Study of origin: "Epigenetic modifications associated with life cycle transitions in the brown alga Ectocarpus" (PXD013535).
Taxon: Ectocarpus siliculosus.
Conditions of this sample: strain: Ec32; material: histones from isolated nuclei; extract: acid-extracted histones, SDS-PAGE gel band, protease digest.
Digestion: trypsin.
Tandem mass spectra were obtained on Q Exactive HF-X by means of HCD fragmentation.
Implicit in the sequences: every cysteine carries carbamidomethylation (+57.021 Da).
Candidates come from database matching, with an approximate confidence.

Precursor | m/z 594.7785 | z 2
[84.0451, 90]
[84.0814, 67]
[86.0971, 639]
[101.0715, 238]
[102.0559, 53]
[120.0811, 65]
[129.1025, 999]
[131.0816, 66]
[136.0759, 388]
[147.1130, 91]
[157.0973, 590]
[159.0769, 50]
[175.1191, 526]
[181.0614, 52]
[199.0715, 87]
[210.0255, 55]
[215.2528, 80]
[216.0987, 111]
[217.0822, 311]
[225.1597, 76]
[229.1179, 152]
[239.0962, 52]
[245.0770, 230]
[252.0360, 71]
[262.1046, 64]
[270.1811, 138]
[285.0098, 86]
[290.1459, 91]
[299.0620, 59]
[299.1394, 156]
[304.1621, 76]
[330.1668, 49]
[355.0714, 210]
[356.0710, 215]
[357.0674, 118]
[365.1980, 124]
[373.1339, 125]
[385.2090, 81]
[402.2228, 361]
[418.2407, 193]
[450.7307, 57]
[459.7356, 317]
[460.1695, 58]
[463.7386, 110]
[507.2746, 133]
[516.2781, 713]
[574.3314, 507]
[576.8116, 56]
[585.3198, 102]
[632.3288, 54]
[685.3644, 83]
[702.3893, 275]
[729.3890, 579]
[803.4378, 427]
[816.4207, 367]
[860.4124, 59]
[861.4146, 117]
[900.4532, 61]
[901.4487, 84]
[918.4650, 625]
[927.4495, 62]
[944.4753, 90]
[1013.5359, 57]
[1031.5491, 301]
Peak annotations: {"imm L/I": 86.0971, "y6": 729.3890, "y1": 175.1191, "y7": 816.4207, "a2": 217.0822, "imm Q": 101.0715, "b2": 245.0770, "b3": 373.1339, "y6^2+": 365.1980, "y8-H2O^2+": 463.7386, "imm E-H2O": 84.0451, "y8": 944.4753, "y2": 304.1621, "y8-NH3": 927.4495, "b4": 460.1695, "y5": 632.3288, "imm E": 102.0559}
Candidate: DEQSPSQLER - 0.99
Modifications: none
Formula: C47H77N15O21
Monoisotopic mass: 1187.5418 Da
Share of listed intensity explained: 30%
Bond coverage: 6 of 9
Protein match: K Homology domain-containing protein (Esi_0037_0044, D8LLL1)
Organism: Ectocarpus siliculosus
Observed mass: 1187.542 Da
Probably co-isolated: GVLDTQGVKDR [z=2] - b2 157.0973, b3 270.1811, y2 290.1459, b4 385.2090, y3 418.2407, y5 574.3314, y6 702.3893, y7 803.4378, y8 918.4650, y9 1031.5491